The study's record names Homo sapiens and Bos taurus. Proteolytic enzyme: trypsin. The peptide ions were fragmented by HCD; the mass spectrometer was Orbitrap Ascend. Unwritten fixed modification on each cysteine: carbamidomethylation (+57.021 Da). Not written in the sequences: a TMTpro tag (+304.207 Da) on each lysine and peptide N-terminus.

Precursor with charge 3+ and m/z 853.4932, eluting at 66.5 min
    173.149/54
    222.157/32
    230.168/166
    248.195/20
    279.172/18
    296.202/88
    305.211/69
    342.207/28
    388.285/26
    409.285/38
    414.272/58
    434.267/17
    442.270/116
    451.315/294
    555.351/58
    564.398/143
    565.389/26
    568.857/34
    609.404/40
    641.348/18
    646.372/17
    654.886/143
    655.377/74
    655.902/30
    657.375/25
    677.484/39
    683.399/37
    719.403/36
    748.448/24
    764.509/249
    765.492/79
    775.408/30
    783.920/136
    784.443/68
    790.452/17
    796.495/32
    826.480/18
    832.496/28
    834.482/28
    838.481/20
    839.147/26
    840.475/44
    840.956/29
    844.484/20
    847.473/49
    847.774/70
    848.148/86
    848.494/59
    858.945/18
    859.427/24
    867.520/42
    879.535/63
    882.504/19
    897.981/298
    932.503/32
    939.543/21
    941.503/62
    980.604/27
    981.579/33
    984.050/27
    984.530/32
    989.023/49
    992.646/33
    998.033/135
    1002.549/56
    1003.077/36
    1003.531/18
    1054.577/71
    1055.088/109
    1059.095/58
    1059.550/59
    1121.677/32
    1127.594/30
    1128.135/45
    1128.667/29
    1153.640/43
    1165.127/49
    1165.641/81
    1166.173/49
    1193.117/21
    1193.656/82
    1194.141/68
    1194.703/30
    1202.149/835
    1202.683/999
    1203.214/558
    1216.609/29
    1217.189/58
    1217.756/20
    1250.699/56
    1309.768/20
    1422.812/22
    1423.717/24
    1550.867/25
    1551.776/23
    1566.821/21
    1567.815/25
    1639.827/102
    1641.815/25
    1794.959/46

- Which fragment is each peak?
  451.315 -> y(1) +K; 564.398 -> y(2) +I; 677.484 -> y(3) +L; 764.509 -> y(4) +S; 879.535 -> y(5) +D; 1121.677 -> y(7) +EL; 1250.699 -> y(8) +E; 1002.549 -> y(15)²⁺; 1059.095 -> y(16)²⁺ +L; 442.270 -> b(1) +H; 555.351 -> b(2) +L; 683.399 -> b(3) +Q; 342.207 -> b(3)²⁺; 796.495 -> b(4) +L; 867.520 -> b(5) +A; 434.267 -> b(5)²⁺; 980.604 -> b(6) +I; 568.857 -> b(7)²⁺ +R; 654.886 -> b(9)²⁺ +GD; 719.403 -> b(10)²⁺ +E; 1566.821 -> b(11) +E; 783.920 -> b(11)²⁺; 840.475 -> b(12)²⁺ +L; 1794.959 -> b(13) +D; 897.981 -> b(13)²⁺; 941.503 -> b(14)²⁺ +S; 998.033 -> b(15)²⁺ +L; 1054.577 -> b(16)²⁺ +I; 646.372 -> b(9)-NH3²⁺; 775.408 -> b(11)-NH3²⁺; 932.503 -> b(14)-H2O²⁺; 989.023 -> b(15)-H2O²⁺; 414.272 -> a(1); 847.473 -> parent-H2O³⁺; 305.211 -> tag ion; 1055.088 -> b(16)²⁺ M+1; 1567.815 -> b(11) M+1

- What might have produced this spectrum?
  HLQLAIRGDEELDSLIK 0.99